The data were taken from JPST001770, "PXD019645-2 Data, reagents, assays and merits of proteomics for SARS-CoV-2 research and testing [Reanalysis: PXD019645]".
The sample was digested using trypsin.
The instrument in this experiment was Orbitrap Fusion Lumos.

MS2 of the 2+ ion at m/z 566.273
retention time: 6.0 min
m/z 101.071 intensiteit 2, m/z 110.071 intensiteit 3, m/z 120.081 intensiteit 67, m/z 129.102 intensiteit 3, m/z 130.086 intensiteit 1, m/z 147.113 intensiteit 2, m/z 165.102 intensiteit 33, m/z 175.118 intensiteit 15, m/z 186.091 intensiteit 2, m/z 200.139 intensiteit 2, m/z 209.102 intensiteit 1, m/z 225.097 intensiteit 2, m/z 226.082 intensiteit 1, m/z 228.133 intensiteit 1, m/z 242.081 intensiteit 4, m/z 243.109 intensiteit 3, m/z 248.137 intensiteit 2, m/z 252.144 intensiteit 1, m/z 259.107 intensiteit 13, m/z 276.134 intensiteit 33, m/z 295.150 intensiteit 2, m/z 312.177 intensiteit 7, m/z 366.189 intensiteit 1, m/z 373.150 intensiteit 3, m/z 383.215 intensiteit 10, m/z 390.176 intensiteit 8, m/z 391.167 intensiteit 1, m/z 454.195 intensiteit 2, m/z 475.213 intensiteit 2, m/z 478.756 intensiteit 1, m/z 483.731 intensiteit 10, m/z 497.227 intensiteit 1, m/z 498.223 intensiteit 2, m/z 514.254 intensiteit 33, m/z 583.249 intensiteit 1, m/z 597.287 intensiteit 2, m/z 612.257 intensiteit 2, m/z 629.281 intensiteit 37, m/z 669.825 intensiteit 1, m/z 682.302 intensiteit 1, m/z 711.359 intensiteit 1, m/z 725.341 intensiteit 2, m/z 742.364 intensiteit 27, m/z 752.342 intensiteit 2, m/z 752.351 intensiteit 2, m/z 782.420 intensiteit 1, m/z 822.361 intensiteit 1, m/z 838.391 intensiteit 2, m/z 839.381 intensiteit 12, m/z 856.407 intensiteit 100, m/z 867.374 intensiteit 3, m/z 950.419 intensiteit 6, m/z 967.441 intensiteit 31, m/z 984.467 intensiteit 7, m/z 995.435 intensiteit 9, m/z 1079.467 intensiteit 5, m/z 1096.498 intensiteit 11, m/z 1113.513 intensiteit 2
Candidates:
- FQNLDMAHR (confidence 99%)
Modified residues: none | Explained intensity: 80% | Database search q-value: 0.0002 | Measured neutral mass: 1130.531 Da
Interpreted peaks:
* 856.407 = y7
* 120.081 = imm. F
* 629.281 = y5
* 514.254 = y4
* 276.134 = b2
* 967.441 = y8-NH3
* 742.364 = y6
* 175.118 = y1
* 259.107 = b2-NH3
* 839.381 = y7-NH3
* 383.215 = y3
* 483.731 = y8-H2O(2+)
* 390.176 = b3
* 984.467 = y8
* 312.177 = y2
* 373.150 = b3-NH3
* 110.071 = imm. H
* 243.109 = internal-QN
* 248.137 = a2
* 612.257 = y5-NH3
* 295.150 = y2-NH3
* 200.139 = internal-NL-CO
* 101.071 = imm. Q
* 725.341 = y6-NH3
* 838.391 = y7-H2O
* 366.189 = y3-NH3
* 209.102 = internal-AH
* 497.227 = y4-NH3
* 228.133 = internal-NL